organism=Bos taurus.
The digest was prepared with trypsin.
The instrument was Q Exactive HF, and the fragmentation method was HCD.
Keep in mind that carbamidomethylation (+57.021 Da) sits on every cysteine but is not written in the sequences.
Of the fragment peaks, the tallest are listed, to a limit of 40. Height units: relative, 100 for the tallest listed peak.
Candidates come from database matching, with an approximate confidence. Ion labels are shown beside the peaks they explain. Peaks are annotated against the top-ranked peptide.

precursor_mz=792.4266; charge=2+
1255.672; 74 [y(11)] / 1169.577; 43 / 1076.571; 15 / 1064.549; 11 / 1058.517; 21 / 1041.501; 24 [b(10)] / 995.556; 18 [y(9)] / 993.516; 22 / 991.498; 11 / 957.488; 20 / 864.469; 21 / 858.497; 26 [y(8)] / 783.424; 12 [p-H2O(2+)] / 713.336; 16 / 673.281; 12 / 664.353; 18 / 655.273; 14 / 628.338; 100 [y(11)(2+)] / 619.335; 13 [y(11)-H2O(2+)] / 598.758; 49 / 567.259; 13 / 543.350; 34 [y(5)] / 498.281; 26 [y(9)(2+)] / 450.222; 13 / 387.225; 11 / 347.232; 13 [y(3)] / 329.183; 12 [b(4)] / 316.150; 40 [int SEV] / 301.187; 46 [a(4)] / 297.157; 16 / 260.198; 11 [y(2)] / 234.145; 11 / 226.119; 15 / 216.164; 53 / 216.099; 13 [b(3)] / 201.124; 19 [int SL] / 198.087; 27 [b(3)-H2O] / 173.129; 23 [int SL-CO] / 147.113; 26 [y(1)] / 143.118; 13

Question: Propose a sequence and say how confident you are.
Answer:
- ASGIPYHSEVPVSLK (99%)

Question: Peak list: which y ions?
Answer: y1, y2, y3, y5, y8, y9 and y11.

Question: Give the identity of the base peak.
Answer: At m/z 628.338: y(11)(2+), corresponding to the last 11 residues (PYHSEVPVSLK), charge 2+.